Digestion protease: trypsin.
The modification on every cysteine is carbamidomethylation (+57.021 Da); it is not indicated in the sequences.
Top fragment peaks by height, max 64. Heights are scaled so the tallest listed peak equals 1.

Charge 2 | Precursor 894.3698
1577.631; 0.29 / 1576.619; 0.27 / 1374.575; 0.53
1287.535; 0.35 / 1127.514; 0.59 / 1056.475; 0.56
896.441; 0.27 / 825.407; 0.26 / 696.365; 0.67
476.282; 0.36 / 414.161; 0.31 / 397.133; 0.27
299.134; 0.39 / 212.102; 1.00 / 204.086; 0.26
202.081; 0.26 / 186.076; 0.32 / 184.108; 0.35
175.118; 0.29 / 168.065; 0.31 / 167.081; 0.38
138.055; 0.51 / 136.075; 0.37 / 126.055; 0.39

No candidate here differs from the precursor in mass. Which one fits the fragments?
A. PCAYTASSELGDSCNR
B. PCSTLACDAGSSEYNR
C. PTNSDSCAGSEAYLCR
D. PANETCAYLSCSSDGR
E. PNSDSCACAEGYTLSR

Which one? E, PNSDSCACAEGYTLSR. Matched b and y ions per candidate: 1 for A, 1 for B, 1 for C, 1 for D and 13 for E.

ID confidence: 0.99
Fragment ions: 136.075 (imm. Y) | 175.118 (y1) | 184.108 (a2) | 202.081 (internal-NS) | 212.102 (b2) | 299.134 (b3) | 397.133 (b4-17) | 414.161 (b4) | 476.282 (y4) | 696.365 (y6) | 825.407 (y7) | 896.441 (y8) | 1056.475 (y9) | 1127.514 (y10) | 1287.535 (y11) | 1374.575 (y12) | 1576.619 (y14) | 1577.631 (y14 iso1)